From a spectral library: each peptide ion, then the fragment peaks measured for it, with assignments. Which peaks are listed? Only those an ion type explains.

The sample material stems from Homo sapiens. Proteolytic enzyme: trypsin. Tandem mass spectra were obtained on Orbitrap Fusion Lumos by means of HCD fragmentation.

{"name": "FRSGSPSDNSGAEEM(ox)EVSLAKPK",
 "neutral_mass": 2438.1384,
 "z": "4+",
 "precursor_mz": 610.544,
 "mz_array": [129.102, 147.113, 200.140, 202.083, 226.155, 244.166, 277.086, 282.109, 287.151, 300.119, 304.177, 307.656, 316.662, 372.261, 414.164, 443.298, 507.269, 517.253, 535.263, 556.383, 643.415, 691.354, 701.336, 702.853, 719.346, 742.482, 816.362, 834.375, 871.526, 948.410, 1018.559, 1083.598, 1147.598],
 "intensity_array": [350, 70, 183, 73, 124, 621, 120, 81, 107, 74, 70, 74, 160, 151, 52, 194, 247, 235, 1000, 124, 593, 74, 101, 84, 166, 132, 70, 383, 172, 83, 67, 57, 54],
 "ion": ["y1-H2O", "y1", "int. AK", "int. NS", "y2-H2O", "y2", "int. EM(ox)", "int. PSD-H2O", "b2-NH3", "int. PSD", "b2", "b6-H2O(2+)", "b6(2+)", "y3", "int. PSDN", "y4", "a5", "b5-H2O", "b5", "y5", "y6", "a7", "b7-H2O", "y13(2+)", "b7", "y7", "b8-H2O", "b8", "y8", "b9", "y9", "y10-CH4SO", "y10"]}
Certainty: near certain, 99%